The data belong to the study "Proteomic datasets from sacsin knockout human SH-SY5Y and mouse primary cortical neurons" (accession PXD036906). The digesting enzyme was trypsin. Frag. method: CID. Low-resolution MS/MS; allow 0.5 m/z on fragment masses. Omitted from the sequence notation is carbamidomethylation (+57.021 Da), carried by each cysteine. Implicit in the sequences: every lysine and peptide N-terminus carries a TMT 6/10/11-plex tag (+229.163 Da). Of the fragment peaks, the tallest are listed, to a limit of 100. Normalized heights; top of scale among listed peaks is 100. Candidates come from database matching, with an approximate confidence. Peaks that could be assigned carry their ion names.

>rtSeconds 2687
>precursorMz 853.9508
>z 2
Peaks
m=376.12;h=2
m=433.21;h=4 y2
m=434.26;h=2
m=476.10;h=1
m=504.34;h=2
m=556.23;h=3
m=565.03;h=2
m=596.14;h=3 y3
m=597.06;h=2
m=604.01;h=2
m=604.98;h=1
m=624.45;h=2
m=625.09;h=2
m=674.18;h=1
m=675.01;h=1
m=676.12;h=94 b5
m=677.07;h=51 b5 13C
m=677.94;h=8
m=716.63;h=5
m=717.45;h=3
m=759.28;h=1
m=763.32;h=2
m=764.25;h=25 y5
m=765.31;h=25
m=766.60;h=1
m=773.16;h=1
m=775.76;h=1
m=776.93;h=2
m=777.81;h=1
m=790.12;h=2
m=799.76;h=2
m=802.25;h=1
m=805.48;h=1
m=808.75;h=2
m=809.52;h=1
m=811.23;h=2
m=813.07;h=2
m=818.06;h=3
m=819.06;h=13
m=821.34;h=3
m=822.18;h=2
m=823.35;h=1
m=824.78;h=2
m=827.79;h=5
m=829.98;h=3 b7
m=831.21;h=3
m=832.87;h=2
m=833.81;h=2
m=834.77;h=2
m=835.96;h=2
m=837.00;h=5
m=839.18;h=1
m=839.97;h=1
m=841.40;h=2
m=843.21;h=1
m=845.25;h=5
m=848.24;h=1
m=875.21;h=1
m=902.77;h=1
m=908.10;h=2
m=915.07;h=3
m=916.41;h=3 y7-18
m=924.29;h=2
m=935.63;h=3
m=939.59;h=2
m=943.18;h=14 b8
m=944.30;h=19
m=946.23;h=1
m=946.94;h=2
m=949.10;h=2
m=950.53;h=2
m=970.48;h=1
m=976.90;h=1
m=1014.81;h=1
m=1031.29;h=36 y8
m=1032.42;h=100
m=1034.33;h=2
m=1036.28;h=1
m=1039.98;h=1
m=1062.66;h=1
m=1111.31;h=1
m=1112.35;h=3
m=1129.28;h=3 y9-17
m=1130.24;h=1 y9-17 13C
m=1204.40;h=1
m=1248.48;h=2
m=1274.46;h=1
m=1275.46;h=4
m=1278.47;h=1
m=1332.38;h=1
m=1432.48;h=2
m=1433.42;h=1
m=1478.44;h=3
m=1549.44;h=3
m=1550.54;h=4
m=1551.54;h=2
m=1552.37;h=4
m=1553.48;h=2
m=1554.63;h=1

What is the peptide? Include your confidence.
GGCGDPGIPAYGK (confidence 0.99)